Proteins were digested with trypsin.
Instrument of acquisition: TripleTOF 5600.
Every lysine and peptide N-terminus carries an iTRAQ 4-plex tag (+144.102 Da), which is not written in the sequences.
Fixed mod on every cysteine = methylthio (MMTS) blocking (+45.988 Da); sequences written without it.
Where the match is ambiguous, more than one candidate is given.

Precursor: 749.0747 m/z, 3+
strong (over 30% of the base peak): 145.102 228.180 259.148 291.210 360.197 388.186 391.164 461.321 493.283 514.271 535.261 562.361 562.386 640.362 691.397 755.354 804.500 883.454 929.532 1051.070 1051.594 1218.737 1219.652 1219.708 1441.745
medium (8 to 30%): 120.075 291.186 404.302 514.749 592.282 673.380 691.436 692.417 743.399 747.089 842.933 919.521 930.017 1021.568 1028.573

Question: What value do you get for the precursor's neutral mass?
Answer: 2244.202 Da, i.e. (m/z − 1.00728) × 3.

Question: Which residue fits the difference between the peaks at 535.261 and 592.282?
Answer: The gap amounts to 57.021; the matching residue is glycine (G) at residue mass 57.021.

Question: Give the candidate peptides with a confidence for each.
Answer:
* NEFGYKPTTDLETGLK 99%

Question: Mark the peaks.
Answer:
259.148 → b1
291.210 → y1
360.197 → a2
404.302 → y2
461.321 → y3
493.283 → int GYK
514.271 → b6^2
535.261 → b3
562.361 → y4
592.282 → b4
691.397 → y5
743.399 → prec-NH3^3
755.354 → b5
804.500 → y6
919.521 → y7
1441.745 → b10

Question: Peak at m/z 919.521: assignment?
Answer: The peak at m/z 919.521 is assigned to y7, which represents the last 7 residues (DLETGLK), charge 1+.

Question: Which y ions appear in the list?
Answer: y1, y2, y3, y4, y5, y6 and y7.

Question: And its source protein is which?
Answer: UDP-glucuronate 4-epimerase 1 (GAE1, Q9M0B6), residues 394 to 409 (not unique: other genes encoding it, 1).